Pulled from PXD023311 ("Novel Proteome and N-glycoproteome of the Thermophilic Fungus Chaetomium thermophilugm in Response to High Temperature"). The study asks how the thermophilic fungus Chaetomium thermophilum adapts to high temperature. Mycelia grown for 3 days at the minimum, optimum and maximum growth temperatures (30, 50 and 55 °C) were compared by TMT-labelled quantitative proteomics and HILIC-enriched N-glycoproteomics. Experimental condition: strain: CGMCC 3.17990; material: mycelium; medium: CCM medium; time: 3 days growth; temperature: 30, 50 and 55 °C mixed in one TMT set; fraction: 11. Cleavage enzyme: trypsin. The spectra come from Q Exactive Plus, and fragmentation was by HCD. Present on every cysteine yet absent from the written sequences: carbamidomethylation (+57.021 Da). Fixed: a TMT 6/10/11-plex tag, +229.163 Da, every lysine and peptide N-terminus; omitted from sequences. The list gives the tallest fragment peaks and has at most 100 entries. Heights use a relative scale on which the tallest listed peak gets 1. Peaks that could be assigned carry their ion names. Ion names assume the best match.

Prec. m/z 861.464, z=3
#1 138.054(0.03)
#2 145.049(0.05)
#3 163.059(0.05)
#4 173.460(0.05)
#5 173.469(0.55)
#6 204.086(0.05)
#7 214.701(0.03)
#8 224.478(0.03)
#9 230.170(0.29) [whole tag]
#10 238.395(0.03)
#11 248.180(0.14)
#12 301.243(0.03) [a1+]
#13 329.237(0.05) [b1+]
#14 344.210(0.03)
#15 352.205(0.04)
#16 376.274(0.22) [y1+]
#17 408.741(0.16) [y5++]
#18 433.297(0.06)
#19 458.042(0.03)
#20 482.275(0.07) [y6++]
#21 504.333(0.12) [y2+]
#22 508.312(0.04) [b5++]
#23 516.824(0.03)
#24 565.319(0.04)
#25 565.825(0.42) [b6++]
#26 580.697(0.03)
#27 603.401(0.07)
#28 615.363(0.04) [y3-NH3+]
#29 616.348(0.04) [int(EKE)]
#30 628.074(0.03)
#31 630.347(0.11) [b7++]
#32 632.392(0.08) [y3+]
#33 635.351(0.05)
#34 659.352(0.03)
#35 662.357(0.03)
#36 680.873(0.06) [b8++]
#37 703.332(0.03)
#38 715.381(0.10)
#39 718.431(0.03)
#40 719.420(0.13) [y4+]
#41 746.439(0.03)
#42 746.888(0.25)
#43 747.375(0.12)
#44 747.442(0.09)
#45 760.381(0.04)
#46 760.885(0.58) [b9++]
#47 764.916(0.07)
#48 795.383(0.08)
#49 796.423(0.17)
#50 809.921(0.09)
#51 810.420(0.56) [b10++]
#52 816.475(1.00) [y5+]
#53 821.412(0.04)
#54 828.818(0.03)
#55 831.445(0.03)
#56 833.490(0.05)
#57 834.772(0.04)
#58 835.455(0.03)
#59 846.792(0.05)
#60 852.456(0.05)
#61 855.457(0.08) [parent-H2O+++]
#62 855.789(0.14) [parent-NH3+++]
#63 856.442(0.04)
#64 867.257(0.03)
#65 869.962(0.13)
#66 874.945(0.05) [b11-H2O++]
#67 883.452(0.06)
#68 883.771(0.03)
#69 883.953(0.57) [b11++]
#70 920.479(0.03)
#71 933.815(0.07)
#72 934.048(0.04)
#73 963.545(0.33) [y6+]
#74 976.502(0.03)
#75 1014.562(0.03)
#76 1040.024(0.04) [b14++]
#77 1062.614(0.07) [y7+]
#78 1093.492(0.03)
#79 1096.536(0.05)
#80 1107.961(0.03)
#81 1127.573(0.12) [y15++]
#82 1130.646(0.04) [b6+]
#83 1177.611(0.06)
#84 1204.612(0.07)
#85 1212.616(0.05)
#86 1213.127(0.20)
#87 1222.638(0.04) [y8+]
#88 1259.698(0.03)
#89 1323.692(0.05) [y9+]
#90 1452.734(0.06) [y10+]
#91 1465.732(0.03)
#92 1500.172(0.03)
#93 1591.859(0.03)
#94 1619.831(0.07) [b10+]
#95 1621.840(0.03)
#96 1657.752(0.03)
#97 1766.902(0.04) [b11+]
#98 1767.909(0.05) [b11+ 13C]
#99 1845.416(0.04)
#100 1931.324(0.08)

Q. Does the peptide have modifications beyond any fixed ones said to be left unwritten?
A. Nope.

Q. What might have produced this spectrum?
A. {"VAEKEDETCVFPSQQK": "confident"}

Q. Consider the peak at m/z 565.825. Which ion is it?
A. It is b6++ at m/z 565.825: the first 6 residues (VAEKED), charge 2+.

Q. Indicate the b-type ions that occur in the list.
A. b1, b5, b6, b7, b8, b9, b10, b11 and b14.

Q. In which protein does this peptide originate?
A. Uncharacterized protein (CTHT_0066460, G0SGI6, Chaetomium thermophilum), residues 200 to 215.